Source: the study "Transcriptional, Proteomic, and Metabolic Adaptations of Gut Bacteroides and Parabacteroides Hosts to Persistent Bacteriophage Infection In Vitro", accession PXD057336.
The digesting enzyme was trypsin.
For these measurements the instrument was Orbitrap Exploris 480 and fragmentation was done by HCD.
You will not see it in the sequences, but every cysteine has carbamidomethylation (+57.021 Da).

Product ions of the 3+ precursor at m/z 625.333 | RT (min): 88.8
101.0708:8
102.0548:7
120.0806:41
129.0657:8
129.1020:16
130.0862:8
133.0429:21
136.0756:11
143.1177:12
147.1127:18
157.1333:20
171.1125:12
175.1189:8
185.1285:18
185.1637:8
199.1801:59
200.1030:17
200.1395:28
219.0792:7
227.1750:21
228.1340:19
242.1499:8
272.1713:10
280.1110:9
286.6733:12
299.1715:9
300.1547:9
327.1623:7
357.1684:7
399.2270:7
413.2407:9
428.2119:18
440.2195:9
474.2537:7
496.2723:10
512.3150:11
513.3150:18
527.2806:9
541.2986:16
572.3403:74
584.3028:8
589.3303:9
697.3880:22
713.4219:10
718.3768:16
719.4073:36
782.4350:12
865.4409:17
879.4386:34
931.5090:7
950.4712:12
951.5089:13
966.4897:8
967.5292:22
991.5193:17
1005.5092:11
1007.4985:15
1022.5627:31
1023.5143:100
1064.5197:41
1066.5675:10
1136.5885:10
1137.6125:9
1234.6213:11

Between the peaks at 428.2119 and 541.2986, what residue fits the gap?
The spacing of 113.0867 matches leucine or isoleucine (L/I), whose residue mass is 113.0841.

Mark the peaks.
101.0708: imm. Q, 120.0806: imm. F, 129.1020: y1-H2O, 130.0862: y1-NH3, 133.0429: imm. C(cam), 147.1127: y1, 157.1333: a2, 185.1285: b2, 228.1340: internal GLG, 242.1499: internal AGI, 286.6733: y5++, 299.1715: internal LGGA, 300.1547: b3, 428.2119: b5, 440.2195: y7++, 541.2986: b6, 572.3403: y5, 697.3880: b8, 719.4073: y6, 879.4386: y7, 950.4712: y8, 1007.4985: y9, 1064.5197: y10, 1234.6213: y12

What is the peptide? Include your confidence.
1) IADAGIVGLGGACFPTQVK - 0.99

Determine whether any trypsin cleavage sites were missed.
No site was missed.

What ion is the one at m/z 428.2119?
What appears at m/z 428.2119 is b5, namely the first 5 residues (IADAG), charge 1+.